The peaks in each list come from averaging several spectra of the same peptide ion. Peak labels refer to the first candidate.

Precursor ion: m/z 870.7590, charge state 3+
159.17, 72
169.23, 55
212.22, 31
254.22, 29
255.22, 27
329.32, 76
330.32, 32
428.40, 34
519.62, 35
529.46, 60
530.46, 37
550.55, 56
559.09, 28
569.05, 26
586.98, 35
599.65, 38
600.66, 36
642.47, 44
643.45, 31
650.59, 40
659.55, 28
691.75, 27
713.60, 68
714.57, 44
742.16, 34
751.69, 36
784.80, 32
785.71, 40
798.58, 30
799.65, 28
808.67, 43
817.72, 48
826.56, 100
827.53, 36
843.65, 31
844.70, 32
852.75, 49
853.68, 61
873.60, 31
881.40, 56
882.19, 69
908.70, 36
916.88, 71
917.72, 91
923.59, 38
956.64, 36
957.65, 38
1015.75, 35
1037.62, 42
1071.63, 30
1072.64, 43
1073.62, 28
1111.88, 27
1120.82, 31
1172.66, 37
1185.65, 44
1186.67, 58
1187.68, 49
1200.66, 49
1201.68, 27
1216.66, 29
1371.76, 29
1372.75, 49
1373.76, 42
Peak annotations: 642.47 y7, 254.22 b2, 1037.62 b9, 519.62 b9++, 1200.66 b10, 1120.82 b20++, 169.23 y2-H2O, 1111.88 b20-H2O++, 826.56 y9 or b7, 844.70 y16++ or b14++, 923.59 y10 or b8, 1201.68 b10 13C
Peptide: PRPQSPYPNYPDFKPPSSPSPSAP (0.90)
Modifications: none
Elemental formula: C120H172N30O36
Calculated mass: 2609.2551 Da

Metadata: Sample species: Zea mays. Fragmentation | HCD. Expect fragment mass errors of up to 0.5 m/z.